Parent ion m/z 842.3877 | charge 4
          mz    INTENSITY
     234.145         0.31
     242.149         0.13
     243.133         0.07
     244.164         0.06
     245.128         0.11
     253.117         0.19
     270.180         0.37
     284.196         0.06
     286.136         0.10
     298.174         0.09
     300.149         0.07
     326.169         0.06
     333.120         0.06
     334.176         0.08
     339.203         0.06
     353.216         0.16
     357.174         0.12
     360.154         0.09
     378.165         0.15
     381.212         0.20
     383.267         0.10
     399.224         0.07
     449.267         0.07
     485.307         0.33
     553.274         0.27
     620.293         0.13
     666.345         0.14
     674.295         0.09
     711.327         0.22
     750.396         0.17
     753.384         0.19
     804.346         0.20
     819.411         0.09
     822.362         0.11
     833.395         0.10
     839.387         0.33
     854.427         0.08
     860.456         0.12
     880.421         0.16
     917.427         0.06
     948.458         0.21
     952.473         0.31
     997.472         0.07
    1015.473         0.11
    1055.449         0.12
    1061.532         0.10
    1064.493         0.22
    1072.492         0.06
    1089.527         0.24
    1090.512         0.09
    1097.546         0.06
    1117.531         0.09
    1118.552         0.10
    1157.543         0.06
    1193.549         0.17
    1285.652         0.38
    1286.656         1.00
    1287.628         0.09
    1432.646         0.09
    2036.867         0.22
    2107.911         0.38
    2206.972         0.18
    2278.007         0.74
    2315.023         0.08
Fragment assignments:
234.145 y2
242.149 internal AVA
270.180 a3
298.174 b3
360.154 internal FTE-H2O
378.165 internal FTE
381.212 b4-H2O
399.224 b4
711.327 y6
819.411 b7
822.362 y7-NH3
839.387 y7
854.427 y15 2+
952.473 y8
1072.492 y9-NH3
1089.527 y9
2036.867 b18
2107.911 b19
2206.972 b20
2278.007 b21
Potential peptides: {"SPLTIC(+57.02)FPEYTGPSAFTEAVAHIQGQYESK + a calcium ion in place of two protons (+37.947 Da) (site open)": "40%"}
Observed mass: 3365.522 Da

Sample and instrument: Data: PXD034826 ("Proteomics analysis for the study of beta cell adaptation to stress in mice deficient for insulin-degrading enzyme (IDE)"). This sample is of Mus musculus origin. Recorded for this sample: strain: NOD; material: pancreatic islets. Digest: trypsin. The mass spectrometer used for acquisition was timsTOF. The software merged each recognised isotope cluster into one peak at charge 1.